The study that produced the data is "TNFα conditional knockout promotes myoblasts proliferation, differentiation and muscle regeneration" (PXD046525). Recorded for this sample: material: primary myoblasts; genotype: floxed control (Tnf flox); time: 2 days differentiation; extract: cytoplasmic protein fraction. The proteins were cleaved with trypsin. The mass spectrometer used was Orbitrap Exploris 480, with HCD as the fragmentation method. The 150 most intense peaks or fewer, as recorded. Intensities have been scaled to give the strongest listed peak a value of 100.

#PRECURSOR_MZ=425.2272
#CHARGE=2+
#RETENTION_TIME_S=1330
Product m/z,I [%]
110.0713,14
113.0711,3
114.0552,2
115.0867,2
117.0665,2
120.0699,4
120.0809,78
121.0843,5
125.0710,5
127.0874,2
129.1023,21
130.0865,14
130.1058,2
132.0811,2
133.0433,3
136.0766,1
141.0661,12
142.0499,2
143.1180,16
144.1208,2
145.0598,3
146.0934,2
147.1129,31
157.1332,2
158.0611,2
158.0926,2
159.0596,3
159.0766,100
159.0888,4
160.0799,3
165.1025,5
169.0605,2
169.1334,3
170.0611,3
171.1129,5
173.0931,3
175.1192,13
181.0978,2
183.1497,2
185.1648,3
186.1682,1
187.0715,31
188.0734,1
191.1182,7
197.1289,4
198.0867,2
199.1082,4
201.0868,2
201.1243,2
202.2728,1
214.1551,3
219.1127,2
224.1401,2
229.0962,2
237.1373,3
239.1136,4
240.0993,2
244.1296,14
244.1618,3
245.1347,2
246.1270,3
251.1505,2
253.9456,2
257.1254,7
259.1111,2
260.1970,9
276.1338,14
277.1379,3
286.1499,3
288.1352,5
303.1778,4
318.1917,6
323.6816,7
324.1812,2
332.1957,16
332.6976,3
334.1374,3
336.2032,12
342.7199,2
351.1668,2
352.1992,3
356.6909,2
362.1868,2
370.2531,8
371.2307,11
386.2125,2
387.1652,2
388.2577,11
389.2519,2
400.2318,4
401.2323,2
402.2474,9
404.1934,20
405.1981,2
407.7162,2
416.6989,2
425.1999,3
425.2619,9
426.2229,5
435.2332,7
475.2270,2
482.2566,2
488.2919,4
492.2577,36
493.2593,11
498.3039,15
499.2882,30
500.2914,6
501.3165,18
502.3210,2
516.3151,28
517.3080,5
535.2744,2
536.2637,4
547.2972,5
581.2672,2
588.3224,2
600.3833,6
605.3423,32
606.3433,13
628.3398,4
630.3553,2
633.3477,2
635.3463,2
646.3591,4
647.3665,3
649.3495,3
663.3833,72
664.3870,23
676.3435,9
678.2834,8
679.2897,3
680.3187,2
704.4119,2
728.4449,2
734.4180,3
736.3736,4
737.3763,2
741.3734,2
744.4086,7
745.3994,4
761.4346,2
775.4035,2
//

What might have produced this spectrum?
#1 DAFQQIK	near certain, 99%

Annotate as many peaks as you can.
* 159.0766 = a2
* 120.0809 = imm(F)
* 663.3833 = y5
* 147.1129 = y1
* 187.0715 = b2
* 499.2882 = y4-NH3
* 516.3151 = y4
* 664.3870 = y5 isotope
* 129.1023 = y1-H2O
* 404.1934 = internal-FQQ
* 332.1957 = y5++
* 498.3039 = y4-H2O
* 276.1338 = internal-FQ
* 130.0865 = y1-NH3
* 388.2577 = y3
* 371.2307 = y3-NH3
* 260.1970 = y2
* 323.6816 = y5-NH3++
* 257.1254 = internal-QQ
* 191.1182 = internal-AF-CO
* 500.2914 = y4-NH3 isotope
* 121.0843 = imm(F) isotope
* 646.3591 = y5-NH3
* 160.0799 = a2 isotope
* 332.6976 = y5++ isotope
* 277.1379 = internal-FQ isotope
* 334.1374 = b3
* 647.3665 = y5-NH3 isotope
* 734.4180 = y6
* 169.0605 = b2-H2O
* 405.1981 = internal-FQQ isotope
* 324.1812 = y5-NH3++ isotope
* 219.1127 = internal-AF
* 475.2270 = internal-AFQQ
* 130.1058 = y1-H2O isotope
* 188.0734 = b2 isotope

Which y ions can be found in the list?
y1, y2, y3, y4, y5 and y6.

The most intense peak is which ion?
The identity of the m/z 159.0766 peak is a2: the first 2 residues (DA), charge 1+, minus CO.